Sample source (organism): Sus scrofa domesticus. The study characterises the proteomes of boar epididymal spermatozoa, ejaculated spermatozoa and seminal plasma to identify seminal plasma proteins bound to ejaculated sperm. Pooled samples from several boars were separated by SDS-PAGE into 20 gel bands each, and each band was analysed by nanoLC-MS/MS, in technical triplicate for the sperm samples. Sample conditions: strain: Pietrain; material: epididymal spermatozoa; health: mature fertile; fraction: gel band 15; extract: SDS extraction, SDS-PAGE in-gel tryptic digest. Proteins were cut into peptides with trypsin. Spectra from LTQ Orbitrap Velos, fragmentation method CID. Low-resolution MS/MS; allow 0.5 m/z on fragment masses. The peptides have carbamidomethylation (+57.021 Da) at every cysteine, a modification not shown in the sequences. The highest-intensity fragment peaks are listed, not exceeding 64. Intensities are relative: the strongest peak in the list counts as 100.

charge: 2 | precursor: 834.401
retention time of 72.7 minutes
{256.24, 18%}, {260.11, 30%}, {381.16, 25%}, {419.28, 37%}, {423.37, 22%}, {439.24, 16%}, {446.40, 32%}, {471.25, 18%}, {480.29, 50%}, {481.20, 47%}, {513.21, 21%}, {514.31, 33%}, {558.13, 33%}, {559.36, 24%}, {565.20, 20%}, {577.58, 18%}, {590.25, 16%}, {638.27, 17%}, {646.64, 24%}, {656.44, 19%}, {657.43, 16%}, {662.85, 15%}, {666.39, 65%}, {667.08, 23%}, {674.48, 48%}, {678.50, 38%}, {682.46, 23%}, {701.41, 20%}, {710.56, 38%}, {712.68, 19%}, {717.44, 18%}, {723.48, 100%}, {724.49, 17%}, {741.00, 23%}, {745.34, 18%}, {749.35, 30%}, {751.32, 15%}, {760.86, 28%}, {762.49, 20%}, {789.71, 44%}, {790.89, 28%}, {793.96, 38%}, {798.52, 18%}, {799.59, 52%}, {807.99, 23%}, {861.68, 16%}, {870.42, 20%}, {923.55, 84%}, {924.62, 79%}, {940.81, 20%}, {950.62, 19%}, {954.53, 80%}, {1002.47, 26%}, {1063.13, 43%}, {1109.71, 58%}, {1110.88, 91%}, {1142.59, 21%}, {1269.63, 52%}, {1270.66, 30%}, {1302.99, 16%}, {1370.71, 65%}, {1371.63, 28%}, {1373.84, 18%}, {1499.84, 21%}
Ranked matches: {"APQ[+0.9840]TCWVTGWGYLK": 0.90}
Bond coverage: 10 of 13
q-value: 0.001
Measured neutral mass: 1666.787 Da
Explained peaks: y2 = 260.11 | y3 = 423.37 | y4 = 480.29 | y5 = 666.39 | y6 = 723.48 | y8 = 923.55 | y9 = 1109.71 | y10 = 1269.63 | y11 = 1370.71 | y12 = 1499.84 | b6 = 745.34 | b9 = 1002.47 | b4-18 = 381.16 | y6+i = 724.49 | y10+i = 1270.66 | y11+i = 1371.63